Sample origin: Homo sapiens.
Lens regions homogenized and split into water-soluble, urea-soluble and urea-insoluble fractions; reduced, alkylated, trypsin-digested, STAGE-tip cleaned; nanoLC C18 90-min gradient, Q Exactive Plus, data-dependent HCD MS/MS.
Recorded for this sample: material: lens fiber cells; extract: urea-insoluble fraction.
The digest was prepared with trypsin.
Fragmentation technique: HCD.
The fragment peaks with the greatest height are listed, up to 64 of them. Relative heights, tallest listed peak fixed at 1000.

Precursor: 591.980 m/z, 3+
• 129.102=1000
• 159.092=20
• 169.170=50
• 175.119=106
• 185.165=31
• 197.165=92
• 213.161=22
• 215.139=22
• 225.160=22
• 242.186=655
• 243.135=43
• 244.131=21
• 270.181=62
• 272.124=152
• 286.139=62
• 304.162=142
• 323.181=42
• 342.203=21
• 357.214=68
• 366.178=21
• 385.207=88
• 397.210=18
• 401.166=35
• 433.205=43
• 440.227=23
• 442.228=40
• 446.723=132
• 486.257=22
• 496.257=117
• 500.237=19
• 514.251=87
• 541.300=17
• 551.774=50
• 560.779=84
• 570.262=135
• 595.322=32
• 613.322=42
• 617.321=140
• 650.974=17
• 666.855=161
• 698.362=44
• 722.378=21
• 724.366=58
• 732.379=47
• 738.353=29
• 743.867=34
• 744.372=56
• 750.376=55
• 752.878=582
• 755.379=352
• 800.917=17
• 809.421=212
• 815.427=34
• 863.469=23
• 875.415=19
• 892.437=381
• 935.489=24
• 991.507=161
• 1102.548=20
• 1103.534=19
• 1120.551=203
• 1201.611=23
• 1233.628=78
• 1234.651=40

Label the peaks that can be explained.
175.119,y1 +R
304.162,y2 +E
433.205,y3 +E
570.262,y4 +H
698.362,y5 +K
755.379,y6 +G
892.437,y7 +H
446.723,y7 2+
991.507,y8 +V
496.257,y8 2+
1120.551,y9 +E
560.779,y9 2+
1233.628,y10 +I
617.321,y10 2+
666.855,y11 2+ +V
724.366,y12 2+ +D
752.878,y13 2+ +G
809.421,y14 2+ +L
270.181,b2 +[Carbamidomethyl]-VL
442.228,b4 +GD
541.300,b5 +V
738.353,y6-NH3
875.415,y7-NH3
1102.548,y9-H2O
551.774,y9-H2O 2+
743.867,y13-H2O 2+
744.372,y13-NH3 2+
129.102,a1
242.186,a2
185.165,VI-CO internal
213.161,VI internal
215.139,IE-CO internal
243.135,IE internal
272.124,GDV internal
286.139,LGD internal
323.181,HGK internal
342.203,VIE internal
366.178,EVH internal
385.207,LGDV internal

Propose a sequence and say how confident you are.
[Carbamidomethyl]-VLGDVIEVHGKHEER - high, 85%